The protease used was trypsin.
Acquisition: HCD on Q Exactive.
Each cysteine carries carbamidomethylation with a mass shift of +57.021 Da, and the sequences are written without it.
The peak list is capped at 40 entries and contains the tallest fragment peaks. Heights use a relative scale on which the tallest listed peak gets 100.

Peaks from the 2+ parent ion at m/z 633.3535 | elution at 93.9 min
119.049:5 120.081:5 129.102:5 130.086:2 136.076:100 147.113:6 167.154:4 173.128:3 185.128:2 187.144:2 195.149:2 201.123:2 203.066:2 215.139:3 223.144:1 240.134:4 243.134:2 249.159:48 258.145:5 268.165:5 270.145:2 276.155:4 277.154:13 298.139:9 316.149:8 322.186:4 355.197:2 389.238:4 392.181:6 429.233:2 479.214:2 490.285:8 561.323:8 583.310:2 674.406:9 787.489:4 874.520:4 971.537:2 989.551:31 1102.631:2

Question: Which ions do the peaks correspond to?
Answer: 147.113 = y(1) +K | 276.155 = y(2) +E | 389.238 = y(3) +I | 490.285 = y(4) +T | 561.323 = y(5) +A | 674.406 = y(6) +I | 787.489 = y(7) +L | 874.520 = y(8) +S | 989.551 = y(9) +D | 1102.631 = y(10) +L | 277.154 = b(2) +YL | 392.181 = b(3) +D | 479.214 = b(4) +S | 129.102 = y(1)-H2O | 130.086 = y(1)-NH3 | 258.145 = y(2)-H2O | 971.537 = y(9)-H2O | 249.159 = a(2) | 173.128 = int(SL-CO) | 185.128 = int(IA) | 187.144 = int(TI-CO) | 201.123 = int(SL) | 203.066 = int(DS) | 215.139 = int(TI) | 243.134 = int(IE) | 298.139 = int(LDS-H2O) | 316.149 = int(LDS) | 429.233 = int(LDSL) | 136.076 = imm(Y)

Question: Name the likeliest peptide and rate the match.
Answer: {"YLDSLIATIEK": 0.99}

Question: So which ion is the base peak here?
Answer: m/z 136.076, ion imm(Y), the immonium ion of tyrosine.

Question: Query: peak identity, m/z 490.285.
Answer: That peak, m/z 490.285, is y(4): the last 4 residues (TIEK), charge 1+.

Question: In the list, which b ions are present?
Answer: b2, b3 and b4.

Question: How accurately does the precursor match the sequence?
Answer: The expected m/z is 633.3530, making the error +0.8 ppm.